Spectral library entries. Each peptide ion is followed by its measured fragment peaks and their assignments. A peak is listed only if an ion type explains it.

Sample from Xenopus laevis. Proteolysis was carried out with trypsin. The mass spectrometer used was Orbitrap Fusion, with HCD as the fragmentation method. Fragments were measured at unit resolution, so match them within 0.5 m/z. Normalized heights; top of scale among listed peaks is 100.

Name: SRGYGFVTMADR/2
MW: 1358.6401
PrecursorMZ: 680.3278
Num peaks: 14
136.01 18 Y immonium
175.05 100 y1
227.11 18 b2-17
244.16 21 b2
284.17 13 b3-17
344.12 13 y3-17
593.32 17 y5
671.43 47 p-18^2
767.32 10 b7
839.40 20 y7
868.40 12 b8
896.47 15 y8
1116.46 12 y10
1185.48 20 b11
Assignment confidence: 99%